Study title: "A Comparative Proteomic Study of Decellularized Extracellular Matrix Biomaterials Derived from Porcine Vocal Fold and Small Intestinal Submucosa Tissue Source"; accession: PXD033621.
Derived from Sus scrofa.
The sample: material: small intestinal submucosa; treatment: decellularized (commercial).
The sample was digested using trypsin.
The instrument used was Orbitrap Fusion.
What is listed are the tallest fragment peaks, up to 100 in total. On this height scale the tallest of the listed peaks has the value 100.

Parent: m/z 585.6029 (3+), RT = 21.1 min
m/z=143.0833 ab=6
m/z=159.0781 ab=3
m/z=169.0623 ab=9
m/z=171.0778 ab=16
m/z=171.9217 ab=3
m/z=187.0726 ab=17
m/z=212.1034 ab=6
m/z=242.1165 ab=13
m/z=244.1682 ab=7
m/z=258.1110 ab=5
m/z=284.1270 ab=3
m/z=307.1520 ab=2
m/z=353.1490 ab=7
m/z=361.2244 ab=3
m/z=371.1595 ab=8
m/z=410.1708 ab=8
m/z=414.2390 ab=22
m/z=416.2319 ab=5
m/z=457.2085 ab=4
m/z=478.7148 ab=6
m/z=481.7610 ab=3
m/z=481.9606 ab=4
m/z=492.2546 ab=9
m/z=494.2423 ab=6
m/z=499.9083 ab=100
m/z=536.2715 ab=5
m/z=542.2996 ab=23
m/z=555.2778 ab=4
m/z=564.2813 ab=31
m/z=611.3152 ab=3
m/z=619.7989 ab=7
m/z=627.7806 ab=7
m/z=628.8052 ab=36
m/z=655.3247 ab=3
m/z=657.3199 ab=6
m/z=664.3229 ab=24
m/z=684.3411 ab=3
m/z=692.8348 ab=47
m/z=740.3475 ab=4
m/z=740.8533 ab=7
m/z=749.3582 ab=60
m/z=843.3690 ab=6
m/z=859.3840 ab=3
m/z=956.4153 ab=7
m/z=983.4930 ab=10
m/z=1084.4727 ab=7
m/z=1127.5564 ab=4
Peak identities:
y2: 244.1682
y4: 414.2390
y6: 542.2996
y10: 983.4930
y10^2+: 492.2546
y12: 1127.5564
y12^2+: 564.2813
y13^2+: 628.8052
y14^2+: 664.3229
y15^2+: 692.8348
y16^2+: 749.3582
y16^3+: 499.9083
b2: 187.0726
b3: 258.1110
b4: 371.1595
y12-H2O^2+: 555.2778
y13-H2O^2+: 619.7989
y16-H2O^2+: 740.3475
b2-H2O: 169.0623
b4-H2O: 353.1490
b5-H2O: 410.1708
a2: 159.0781
int. P(ox)G-CO: 143.0833
int. P(ox)G: 171.0778
int. GAP(ox): 242.1165
Rank 1: EGAP(ox)GAEGSP(ox)GRDGAP(ox)GPK, favoured
Neutral mass: 1753.787 Da